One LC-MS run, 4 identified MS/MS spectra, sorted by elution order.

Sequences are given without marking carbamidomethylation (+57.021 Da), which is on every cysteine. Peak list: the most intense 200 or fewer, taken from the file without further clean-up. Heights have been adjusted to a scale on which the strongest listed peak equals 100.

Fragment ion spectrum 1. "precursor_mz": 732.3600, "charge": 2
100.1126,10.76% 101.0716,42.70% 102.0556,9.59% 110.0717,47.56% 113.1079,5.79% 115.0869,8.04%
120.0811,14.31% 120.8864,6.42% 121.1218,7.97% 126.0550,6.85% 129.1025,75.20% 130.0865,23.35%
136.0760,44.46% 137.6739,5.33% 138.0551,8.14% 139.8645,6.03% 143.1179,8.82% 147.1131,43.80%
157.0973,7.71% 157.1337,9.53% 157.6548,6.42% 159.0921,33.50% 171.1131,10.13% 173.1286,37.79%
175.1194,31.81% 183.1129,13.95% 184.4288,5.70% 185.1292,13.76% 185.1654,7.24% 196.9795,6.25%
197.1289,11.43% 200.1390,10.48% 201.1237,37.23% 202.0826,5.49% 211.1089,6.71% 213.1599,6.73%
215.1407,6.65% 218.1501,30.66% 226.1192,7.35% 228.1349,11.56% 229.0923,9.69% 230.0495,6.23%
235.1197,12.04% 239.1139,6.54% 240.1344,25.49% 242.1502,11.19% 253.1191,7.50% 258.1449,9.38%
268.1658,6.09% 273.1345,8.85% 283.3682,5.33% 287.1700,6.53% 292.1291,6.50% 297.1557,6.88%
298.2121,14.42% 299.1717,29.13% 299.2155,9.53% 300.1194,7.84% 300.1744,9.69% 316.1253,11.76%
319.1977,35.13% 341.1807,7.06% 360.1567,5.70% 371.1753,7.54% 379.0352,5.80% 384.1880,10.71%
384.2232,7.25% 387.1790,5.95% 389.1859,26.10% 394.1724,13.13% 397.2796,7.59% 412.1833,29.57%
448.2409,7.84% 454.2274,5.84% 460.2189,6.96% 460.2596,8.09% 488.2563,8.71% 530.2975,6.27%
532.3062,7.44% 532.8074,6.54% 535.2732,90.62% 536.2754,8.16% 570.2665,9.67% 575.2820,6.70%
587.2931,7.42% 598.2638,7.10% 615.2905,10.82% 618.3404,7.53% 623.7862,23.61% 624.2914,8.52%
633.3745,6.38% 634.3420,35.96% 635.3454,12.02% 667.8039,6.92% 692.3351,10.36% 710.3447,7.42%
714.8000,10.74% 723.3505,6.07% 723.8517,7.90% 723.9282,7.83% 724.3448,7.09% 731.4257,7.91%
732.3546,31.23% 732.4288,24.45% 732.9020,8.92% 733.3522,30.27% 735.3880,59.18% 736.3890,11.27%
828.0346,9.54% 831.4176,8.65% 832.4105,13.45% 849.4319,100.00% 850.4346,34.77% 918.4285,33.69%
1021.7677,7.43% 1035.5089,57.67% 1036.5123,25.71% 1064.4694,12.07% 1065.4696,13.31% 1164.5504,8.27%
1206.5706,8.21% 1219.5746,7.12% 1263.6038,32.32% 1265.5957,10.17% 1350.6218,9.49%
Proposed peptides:
  LSGGNWNTVSETAK (99%)
Elemental formula: C62H98N18O23
Calculated monoisotopic mass: 1462.7052 Da
Mass error: +0.2 ppm
Share of listed intensity explained: 52%
Backbone bonds with an ion: 13 of 13
Source protein: Ribosomal protein S6 kinase alpha-1 (RPS6KA1, Q15418)
Species: Homo sapiens
Annotated peaks: {"102.0556": "imm(E)", "129.1025": "y(1)-H2O", "130.0865": "y(1)-NH3", "147.1131": "y(1)", "159.0921": "imm(W)", "173.1286": "a(2)", "183.1129": "b(2)-H2O", "200.1390": "y(2)-H2O", "201.1237": "b(2)", "202.0826": "internal SGG", "218.1501": "y(2)", "229.0923": "internal GGN", "240.1344": "b(3)-H2O", "258.1449": "b(3)", "297.1557": "b(4)-H2O", "316.1253": "internal SGGN", "319.1977": "y(3)", "412.1833": "b(5)-NH3", "448.2409": "y(4)", "535.2732": "y(5)", "536.2754": "y(5) M+1", "575.2820": "y(10)++", "587.2931": "a(6)", "598.2638": "b(6)-NH3", "615.2905": "b(6)", "623.7862": "y(12)-NH3++", "624.2914": "y(12)-NH3++ M+1", "634.3420": "y(6)", "635.3454": "y(6) M+1", "723.3505": "prec-H2O++", "723.8517": "prec-NH3++", "735.3880": "y(7)", "736.3890": "y(7) M+1", "831.4176": "y(8)-H2O", "832.4105": "y(8)-NH3", "849.4319": "y(8)", "850.4346": "y(8) M+1", "1035.5089": "y(9)", "1036.5123": "y(9) M+1", "1206.5706": "y(11)", "1263.6038": "y(12)", "1350.6218": "y(13)"}

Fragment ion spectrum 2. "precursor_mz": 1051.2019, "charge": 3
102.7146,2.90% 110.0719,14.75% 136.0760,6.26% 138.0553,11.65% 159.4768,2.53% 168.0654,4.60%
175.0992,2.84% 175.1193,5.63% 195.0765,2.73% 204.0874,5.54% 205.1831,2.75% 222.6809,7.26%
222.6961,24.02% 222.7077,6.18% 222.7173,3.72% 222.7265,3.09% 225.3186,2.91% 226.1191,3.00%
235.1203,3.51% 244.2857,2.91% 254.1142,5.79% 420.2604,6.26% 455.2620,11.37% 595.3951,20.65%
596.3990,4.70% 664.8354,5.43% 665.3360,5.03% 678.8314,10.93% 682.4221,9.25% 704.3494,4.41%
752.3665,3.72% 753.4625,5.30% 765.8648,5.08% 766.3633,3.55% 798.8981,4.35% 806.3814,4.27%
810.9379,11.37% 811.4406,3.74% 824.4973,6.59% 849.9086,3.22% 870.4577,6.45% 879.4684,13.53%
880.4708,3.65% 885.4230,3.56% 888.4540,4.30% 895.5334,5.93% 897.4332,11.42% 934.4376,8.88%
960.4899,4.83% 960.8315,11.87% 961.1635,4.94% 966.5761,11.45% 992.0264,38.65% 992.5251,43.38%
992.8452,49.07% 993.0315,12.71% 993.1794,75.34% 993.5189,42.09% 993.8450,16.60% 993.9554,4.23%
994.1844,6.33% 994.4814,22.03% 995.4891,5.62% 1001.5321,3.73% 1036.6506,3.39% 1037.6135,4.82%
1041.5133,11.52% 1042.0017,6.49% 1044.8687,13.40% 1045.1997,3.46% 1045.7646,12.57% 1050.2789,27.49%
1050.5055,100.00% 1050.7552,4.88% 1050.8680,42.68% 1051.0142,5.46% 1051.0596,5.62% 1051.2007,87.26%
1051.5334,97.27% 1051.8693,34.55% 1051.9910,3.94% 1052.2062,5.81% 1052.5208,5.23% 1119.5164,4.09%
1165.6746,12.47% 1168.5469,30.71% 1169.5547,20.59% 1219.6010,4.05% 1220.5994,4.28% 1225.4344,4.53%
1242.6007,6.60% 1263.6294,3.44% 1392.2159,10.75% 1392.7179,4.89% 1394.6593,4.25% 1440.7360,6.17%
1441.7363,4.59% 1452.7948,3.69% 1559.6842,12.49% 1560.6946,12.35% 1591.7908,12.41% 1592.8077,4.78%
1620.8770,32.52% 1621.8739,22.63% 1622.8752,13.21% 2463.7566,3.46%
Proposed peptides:
  SSPPPKTEAASDPQHPAASEGAAAAAASPPLLR via the M+1 peak (90%)
Elemental formula: C135H216N40O47
Calculated monoisotopic mass: 3149.5742 Da
Share of listed intensity explained: 64%
Backbone bonds with an ion: 16 of 32
Source protein: Synaptic vesicle membrane protein VAT-1 homolog (VAT1, Q99536)
Species: Homo sapiens
Annotated peaks: {"110.0719": "imm(H)", "175.1193": "y(1)", "226.1191": "internal PQ", "235.1203": "internal HP", "254.1142": "b(3)-H2O", "420.2604": "internal PPPK", "595.3951": "y(5)", "596.3990": "y(5) M+1", "682.4221": "y(6)", "753.4625": "y(7)", "765.8648": "b(15)++", "766.3633": "b(15)++ M+1", "810.9379": "y(18)++", "811.4406": "y(18)++ M+1", "824.4973": "y(8)", "849.9086": "b(17)++", "870.4577": "y(19)-H2O++", "879.4684": "y(19)++", "885.4230": "b(18)++", "895.5334": "y(9)", "960.4899": "y(30)+++", "960.8315": "y(30)+++ M+1", "961.1635": "y(30)+++ M+2", "966.5761": "y(10)", "992.0264": "y(21)++", "992.5251": "y(21)++ M+1", "992.8452": "y(31)+++", "993.0315": "y(21)++ M+2", "993.1794": "y(31)+++ M+1", "993.5189": "y(31)+++ M+2", "993.8450": "y(31)+++ M+3", "1037.6135": "y(11)", "1044.8687": "prec-H2O+++", "1045.1997": "prec-H2O+++ M+1", "1050.8680": "prec+++", "1051.2007": "prec+++ M+1", "1051.5334": "prec+++ M+2", "1051.8693": "prec+++ M+3", "1119.5164": "b(24)-H2O++", "1165.6746": "y(13)", "1168.5469": "b(12)", "1169.5547": "b(12) M+1", "1219.6010": "y(26)-H2O++", "1452.7948": "y(16)", "1620.8770": "y(18)", "1621.8739": "y(18) M+1", "1622.8752": "y(18) M+2"}

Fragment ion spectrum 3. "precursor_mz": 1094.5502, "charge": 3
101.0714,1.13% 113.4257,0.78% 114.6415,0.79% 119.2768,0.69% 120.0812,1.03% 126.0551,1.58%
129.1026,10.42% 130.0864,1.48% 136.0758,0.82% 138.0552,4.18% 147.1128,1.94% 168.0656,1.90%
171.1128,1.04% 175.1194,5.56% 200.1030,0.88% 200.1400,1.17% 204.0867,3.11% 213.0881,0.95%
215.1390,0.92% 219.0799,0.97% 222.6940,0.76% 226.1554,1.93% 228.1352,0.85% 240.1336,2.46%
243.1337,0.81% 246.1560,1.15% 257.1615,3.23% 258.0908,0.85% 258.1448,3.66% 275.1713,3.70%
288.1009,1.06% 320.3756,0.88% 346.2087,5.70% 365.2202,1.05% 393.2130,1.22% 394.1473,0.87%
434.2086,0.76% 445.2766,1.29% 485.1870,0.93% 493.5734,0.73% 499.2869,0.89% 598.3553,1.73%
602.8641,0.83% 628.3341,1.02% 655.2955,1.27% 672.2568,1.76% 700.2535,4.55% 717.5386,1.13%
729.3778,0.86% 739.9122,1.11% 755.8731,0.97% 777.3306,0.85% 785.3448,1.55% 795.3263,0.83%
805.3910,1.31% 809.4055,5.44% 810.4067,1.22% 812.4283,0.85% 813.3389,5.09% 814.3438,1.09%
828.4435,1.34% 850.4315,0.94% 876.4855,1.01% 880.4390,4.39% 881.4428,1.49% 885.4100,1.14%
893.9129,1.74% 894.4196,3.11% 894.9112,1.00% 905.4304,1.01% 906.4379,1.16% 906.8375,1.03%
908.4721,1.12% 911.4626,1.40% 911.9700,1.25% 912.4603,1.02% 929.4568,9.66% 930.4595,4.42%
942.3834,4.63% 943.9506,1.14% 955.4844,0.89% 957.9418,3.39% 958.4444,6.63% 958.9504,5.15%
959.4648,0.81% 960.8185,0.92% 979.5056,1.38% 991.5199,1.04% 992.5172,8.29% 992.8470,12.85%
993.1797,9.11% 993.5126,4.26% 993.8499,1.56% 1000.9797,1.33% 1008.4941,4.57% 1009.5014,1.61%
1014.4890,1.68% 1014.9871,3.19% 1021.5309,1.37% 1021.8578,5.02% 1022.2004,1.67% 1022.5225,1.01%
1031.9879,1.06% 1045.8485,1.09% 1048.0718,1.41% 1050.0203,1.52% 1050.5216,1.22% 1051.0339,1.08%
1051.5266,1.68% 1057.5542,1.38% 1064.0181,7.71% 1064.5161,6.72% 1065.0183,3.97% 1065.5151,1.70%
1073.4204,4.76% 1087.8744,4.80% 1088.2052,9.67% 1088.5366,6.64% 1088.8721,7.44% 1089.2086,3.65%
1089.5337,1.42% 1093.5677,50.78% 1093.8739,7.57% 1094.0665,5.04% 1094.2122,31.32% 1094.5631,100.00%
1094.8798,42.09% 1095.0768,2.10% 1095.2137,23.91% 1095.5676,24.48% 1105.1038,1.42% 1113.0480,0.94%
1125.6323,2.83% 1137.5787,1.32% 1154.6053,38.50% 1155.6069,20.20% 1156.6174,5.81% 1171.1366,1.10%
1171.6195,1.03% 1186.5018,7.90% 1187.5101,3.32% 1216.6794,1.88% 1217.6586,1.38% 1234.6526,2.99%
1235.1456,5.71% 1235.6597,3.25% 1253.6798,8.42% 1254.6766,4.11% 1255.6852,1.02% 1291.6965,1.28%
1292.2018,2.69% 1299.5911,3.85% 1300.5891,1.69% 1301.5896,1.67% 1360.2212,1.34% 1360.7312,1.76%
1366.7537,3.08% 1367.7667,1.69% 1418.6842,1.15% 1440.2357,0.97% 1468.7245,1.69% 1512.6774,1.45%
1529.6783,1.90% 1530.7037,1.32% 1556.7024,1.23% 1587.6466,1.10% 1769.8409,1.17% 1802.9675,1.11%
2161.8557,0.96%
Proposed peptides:
  MSSPCHIEMILTEKEQIVPKPEEEVAQK via the M+1 peak (90%)
Elemental formula: C141H234N36O47S3
Calculated monoisotopic mass: 3279.6189 Da
Share of listed intensity explained: 43%
Backbone bonds with an ion: 20 of 27
Source protein: Large ribosomal subunit protein uL22 (RPL17, P18621)
Species: Homo sapiens
Annotated peaks: {"101.0714": "imm(Q)", "129.1026": "y(1)-H2O", "130.0864": "y(1)-NH3", "147.1128": "y(1)", "171.1128": "internal VA", "200.1030": "internal AQ", "215.1390": "internal LT", "219.0799": "b(2)", "226.1554": "internal PK", "243.1337": "internal IE", "257.1615": "y(2)-H2O", "258.0908": "internal PC", "258.1448": "y(2)-NH3", "275.1713": "y(2)", "288.1009": "b(3)-H2O", "346.2087": "y(3)", "445.2766": "y(4)", "485.1870": "internal PEEE", "499.2869": "internal KEQI", "655.2955": "internal PEEEVA", "672.2568": "a(6)", "700.2535": "b(6)", "785.3448": "a(7)", "795.3263": "b(7)-H2O", "812.4283": "y(14)++", "813.3389": "b(7)", "814.3438": "b(7) M+1", "876.4855": "y(15)++", "893.9129": "b(15)++", "894.4196": "b(15)++ M+1", "929.4568": "y(8)", "930.4595": "y(8) M+1", "942.3834": "b(8)", "957.9418": "b(16)++", "958.4444": "b(16)++ M+1", "958.9504": "b(16)++ M+2", "991.5199": "y(17)++", "992.5172": "y(25)+++", "992.8470": "y(25)+++ M+1", "993.1797": "y(25)+++ M+2", "993.5126": "y(25)+++ M+3", "1014.4890": "b(17)++", "1014.9871": "b(17)++ M+1", "1048.0718": "y(18)++", "1057.5542": "y(9)", "1064.0181": "b(18)++", "1064.5161": "b(18)++ M+1", "1065.0183": "b(18)++ M+2", "1065.5151": "b(18)++ M+3", "1073.4204": "b(9)", "1094.2122": "prec+++", "1137.5787": "y(10)-NH3", "1154.6053": "y(10)", "1155.6069": "y(10) M+1", "1156.6174": "y(10) M+2", "1186.5018": "b(10)", "1187.5101": "b(10) M+1", "1234.6526": "y(21)++", "1235.1456": "y(21)++ M+1", "1253.6798": "y(11)", "1254.6766": "y(11) M+1", "1255.6852": "y(11) M+2", "1299.5911": "b(11)", "1300.5891": "b(11) M+1", "1301.5896": "b(11) M+2", "1366.7537": "y(12)", "1367.7667": "y(12) M+1", "1418.6842": "b(24)++", "1529.6783": "b(13)"}

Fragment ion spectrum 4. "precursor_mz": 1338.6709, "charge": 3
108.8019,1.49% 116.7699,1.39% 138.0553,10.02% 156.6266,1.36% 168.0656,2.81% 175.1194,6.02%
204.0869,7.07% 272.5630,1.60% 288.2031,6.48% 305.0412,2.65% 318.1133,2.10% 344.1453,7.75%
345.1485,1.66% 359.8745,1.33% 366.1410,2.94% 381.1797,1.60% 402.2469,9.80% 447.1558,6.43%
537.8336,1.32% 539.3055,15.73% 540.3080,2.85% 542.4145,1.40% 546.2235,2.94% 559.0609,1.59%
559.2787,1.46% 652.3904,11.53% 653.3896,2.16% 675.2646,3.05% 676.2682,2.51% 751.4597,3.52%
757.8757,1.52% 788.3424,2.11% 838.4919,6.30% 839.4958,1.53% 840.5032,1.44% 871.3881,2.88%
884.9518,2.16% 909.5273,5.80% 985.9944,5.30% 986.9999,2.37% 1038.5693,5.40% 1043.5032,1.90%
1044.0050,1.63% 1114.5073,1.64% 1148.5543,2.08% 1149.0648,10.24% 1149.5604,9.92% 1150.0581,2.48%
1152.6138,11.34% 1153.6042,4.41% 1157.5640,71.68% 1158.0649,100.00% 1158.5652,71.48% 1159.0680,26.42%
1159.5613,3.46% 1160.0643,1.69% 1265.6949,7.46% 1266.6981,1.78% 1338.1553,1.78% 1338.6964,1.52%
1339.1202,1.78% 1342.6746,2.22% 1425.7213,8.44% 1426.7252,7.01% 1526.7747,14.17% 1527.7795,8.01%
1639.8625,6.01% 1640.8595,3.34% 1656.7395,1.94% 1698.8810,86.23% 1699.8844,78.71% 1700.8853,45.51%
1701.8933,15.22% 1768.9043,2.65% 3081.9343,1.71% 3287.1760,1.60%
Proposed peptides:
  (carb)-KDDIQKMNPPKFSKVEDMAELTCLNEASVLHNLR (99%)
Elemental formula: C171H281N49O56S3
Calculated monoisotopic mass: 4012.9809 Da
Mass error: +2.5 ppm
Share of listed intensity explained: 58%
Backbone bonds with an ion: 18 of 33
Source protein: Myosin-11 (MYH11, P35749)
Species: Homo sapiens
Annotated peaks: {"175.1194": "y(1)", "288.2031": "y(2)", "318.1133": "internal DMA", "344.1453": "internal DDI", "345.1485": "internal DDI M+1", "402.2469": "y(3)", "447.1558": "internal EDMA", "539.3055": "y(4)", "540.3080": "y(4) M+1", "652.3904": "y(5)", "653.3896": "y(5) M+1", "751.4597": "y(6)", "838.4919": "y(7)", "839.4958": "y(7) M+1", "840.5032": "y(7) M+2", "884.9518": "y(15)++", "909.5273": "y(8)", "985.9944": "y(17)++", "1038.5693": "y(9)", "1043.5032": "y(18)++", "1044.0050": "y(18)++ M+1", "1148.5543": "y(20)-H2O++", "1152.6138": "y(10)", "1157.5640": "y(20)++", "1158.0649": "y(20)++ M+1", "1158.5652": "y(20)++ M+2", "1159.0680": "y(20)++ M+3", "1265.6949": "y(11)", "1266.6981": "y(11) M+1", "1425.7213": "y(12)", "1426.7252": "y(12) M+1", "1526.7747": "y(13)", "1527.7795": "y(13) M+1", "1639.8625": "y(14)", "1640.8595": "y(14) M+1", "1768.9043": "y(15)"}

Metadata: Sampled organism(s): Homo sapiens. Sample conditions: material: kidney tissue; method: LC-MS/MS, Q Exactive HF. Tandem mass spectra were obtained by HCD.